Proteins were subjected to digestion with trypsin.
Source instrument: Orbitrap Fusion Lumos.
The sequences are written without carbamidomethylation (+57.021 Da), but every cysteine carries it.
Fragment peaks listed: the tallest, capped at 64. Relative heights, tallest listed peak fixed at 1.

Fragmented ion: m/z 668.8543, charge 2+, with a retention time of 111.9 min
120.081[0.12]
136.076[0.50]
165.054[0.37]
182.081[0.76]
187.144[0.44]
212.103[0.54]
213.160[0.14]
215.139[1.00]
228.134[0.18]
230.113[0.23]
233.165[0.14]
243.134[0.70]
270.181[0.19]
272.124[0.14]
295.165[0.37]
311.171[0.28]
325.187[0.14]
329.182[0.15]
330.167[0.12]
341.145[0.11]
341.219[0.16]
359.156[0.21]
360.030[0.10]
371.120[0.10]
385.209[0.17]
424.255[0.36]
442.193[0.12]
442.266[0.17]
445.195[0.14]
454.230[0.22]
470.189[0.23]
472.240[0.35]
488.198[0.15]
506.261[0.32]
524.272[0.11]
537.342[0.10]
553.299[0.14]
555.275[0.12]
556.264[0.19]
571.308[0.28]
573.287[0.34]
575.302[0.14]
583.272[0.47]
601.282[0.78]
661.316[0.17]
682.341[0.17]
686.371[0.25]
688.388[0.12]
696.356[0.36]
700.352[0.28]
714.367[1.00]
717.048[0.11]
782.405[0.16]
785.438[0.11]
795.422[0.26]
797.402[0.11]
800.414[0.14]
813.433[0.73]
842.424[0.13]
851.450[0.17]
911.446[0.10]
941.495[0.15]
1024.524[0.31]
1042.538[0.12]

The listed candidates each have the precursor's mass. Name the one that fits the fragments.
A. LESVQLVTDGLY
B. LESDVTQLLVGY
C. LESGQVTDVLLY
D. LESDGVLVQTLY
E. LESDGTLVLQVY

Choice D, LESDGVLVQTLY. Count the b and y ions that match: 5 for A, 4 for B, 5 for C, 11 for D and 4 for E.

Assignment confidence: high
Peak labels: 215.139 [a2], 714.367 [b7], 601.282 [b6], 182.081 [y1], 813.433 [b8], 243.134 [b2], 212.103 [QT-H2O internal], 136.076 [immonium Y], 583.272 [b6-H2O], 295.165 [y2], 696.356 [b7-H2O], 573.287 [a6], 506.261 [y4-H2O], 1024.524 [b10-H2O], 311.171 [VQT-H2O internal], 795.422 [b8-H2O], 686.371 [a7], 230.113 [QT internal], 359.156 [SDGV internal], 270.181 [GVL internal], 228.134 [VQ internal], 442.266 [LVQT internal], 385.209 [DGVL internal], 341.219 [LVQ internal], 941.495 [b9], 329.182 [VQT internal], 213.160 [VL internal], 272.124 [DGV internal], 445.195 [b4], 1042.538 [b10], 330.167 [b3], 524.272 [y4], 785.438 [a8]